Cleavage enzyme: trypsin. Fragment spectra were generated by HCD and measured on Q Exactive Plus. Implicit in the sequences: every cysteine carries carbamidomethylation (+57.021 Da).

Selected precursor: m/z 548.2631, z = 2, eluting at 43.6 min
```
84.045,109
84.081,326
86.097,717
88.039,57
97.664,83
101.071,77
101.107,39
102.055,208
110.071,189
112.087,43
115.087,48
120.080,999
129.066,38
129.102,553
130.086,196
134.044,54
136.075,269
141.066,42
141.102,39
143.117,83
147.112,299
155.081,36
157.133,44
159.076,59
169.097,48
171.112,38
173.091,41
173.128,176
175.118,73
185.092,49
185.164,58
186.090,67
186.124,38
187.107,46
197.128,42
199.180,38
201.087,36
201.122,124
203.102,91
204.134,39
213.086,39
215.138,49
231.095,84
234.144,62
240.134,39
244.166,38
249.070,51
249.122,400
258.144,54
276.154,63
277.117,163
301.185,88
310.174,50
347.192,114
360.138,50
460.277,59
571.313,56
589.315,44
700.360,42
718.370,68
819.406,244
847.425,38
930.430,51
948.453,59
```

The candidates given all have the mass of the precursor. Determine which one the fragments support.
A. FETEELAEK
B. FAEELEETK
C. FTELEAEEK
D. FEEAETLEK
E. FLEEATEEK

The answer is A. Tally of matched b and y ions: 8 for A, 3 for B, 5 for C, 6 for D and 3 for E.

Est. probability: 99%
Peaks accounted for:
147.11,y1+
276.15,y2+
347.19,y3+
460.28,y4+
589.32,y5+
819.41,y7+
948.45,y8+
277.12,b2+
129.10,y1-H2O+
130.09,y1-NH3+
258.14,y2-H2O+
571.31,y5-H2O+
930.43,y8-H2O+
249.12,a2+
173.09,internal AE-CO
201.09,internal AE
203.10,internal ET-CO
213.09,internal ET-H2O
231.10,internal ET
360.14,internal ETE
84.05,imm. E-H2O
84.08,imm. K-NH3
86.10,imm. L/I
101.11,imm. K
102.06,imm. E
120.08,imm. F